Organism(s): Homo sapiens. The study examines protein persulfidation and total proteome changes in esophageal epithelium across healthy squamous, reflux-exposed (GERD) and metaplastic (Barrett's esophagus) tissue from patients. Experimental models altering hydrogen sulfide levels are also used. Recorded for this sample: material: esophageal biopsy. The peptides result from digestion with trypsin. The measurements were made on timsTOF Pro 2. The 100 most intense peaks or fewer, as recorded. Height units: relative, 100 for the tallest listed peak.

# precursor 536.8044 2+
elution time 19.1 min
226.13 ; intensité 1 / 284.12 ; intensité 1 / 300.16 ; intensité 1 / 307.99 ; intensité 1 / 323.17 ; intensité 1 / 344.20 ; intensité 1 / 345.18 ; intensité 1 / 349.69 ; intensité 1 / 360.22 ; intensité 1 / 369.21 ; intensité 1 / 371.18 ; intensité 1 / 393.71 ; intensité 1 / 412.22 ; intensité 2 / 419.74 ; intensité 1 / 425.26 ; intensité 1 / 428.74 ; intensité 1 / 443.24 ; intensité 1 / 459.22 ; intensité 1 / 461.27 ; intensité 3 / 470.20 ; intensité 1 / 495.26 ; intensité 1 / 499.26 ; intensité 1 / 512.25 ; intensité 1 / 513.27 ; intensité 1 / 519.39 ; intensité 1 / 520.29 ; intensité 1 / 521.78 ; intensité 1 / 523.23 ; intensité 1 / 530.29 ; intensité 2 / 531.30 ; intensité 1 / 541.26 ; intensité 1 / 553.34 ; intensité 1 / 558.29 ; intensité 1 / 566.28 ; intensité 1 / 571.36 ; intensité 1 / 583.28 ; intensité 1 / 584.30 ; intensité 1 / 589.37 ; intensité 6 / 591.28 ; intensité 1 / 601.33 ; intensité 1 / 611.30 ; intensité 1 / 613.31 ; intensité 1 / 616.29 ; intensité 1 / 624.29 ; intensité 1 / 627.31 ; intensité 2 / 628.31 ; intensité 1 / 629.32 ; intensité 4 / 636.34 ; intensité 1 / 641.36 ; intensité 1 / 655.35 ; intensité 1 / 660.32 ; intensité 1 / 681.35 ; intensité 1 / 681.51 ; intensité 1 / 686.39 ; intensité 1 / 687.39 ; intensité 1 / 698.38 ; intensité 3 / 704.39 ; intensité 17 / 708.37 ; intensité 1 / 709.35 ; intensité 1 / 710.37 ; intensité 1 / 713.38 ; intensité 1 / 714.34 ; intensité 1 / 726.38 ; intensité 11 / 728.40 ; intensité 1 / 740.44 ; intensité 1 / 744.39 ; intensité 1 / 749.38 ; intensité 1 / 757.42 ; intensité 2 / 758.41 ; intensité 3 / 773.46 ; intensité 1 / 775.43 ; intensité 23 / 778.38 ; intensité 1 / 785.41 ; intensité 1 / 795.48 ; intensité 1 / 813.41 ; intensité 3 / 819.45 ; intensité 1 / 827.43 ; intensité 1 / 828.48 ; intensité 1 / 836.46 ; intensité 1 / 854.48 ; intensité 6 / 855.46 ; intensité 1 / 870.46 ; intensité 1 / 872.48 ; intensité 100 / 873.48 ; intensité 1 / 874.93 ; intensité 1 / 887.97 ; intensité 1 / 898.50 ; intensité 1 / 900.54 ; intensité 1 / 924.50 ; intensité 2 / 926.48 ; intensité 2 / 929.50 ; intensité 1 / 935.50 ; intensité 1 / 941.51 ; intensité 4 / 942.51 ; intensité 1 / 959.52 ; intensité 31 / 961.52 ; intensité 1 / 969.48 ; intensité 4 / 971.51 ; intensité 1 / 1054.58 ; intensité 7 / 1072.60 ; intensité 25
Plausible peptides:
1) LSPADKTNVK (very strong)
Mods: none
Mass error: +1.7 ppm
Intensity explained: 76%
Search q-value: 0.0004
Organism: Homo sapiens
Neutral mass: 1071.594 Da
Fragment annotation: y3 = 360.22; y4 = 461.27; y5 = 589.37; y6 = 704.39; y7 = 775.43; y8 = 872.48; y9 = 959.52; b4 = 369.21; b7 = 713.38; b8 = 827.43; b9 = 926.48; y5-H2O = 571.36; y6-H2O = 686.39; y7-H2O = 757.42; y7-NH3 = 758.41; y8-H2O = 854.48; y8-NH3 = 855.46; y9-H2O = 941.51; a9 = 898.50; p = 1072.60; internal PAD = 284.12; internal DKT = 345.18; internal PADK = 412.22; internal DKTN = 459.22; internal PADKTN = 627.31; y8 M+1 = 873.48; y9-H2O M+1 = 942.51